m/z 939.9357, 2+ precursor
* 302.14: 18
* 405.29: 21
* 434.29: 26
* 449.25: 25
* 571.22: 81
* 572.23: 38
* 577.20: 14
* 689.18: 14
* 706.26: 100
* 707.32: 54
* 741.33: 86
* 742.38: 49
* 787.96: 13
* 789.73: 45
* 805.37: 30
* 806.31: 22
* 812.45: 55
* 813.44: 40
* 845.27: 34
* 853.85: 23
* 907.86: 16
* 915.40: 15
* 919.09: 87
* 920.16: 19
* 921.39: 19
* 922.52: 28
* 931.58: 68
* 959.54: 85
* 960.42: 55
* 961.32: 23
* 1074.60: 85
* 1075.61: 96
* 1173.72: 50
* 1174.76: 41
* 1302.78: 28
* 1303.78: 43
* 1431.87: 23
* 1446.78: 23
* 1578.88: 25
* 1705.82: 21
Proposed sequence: [Acetyl]-MQFQEVDFAGLHC[Carbamidomethyl]VR [99%]
Mods: acetylation on the N-terminus and carbamidomethylation on C13; Precursor mass error: +0.8 ppm; Intensity explained: 62%; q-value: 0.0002; Source protein: DUF4380 domain-containing protein (PAPYR_3142, A0ABQ8UMW6); Taxon: Paratrimastix pyriformis; Neutral mass: 1877.857 Da; Order taken from the database: G10-L11, C13-R15
Fragment matches: [(302.14, "b2"), (434.29, "y3"), (449.25, "b3"), (571.22, "y4"), (572.23, "y4+i"), (577.20, "b4"), (689.18, "b5-NH3"), (706.26, "b5"), (707.32, "b5+i"), (741.33, "y6"), (742.38, "y6+i"), (789.73, "y13^2"), (805.37, "b6"), (812.45, "y7"), (853.85, "y14^2"), (959.54, "y8"), (960.42, "y8+i"), (1074.60, "y9"), (1173.72, "y10"), (1174.76, "y10+i"), (1302.78, "y11"), (1705.82, "y14")]

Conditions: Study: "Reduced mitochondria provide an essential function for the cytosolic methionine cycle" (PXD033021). Species: Paratrimastix pyriformis. Sample details: material: cells; tmt channels: differential centrifugation subcellular fractions (LOPIT). Enzyme: trypsin. Tandem mass spectra were obtained on Orbitrap Fusion by means of CID fragmentation. Fragments were measured at unit resolution, so match them within 0.5 m/z.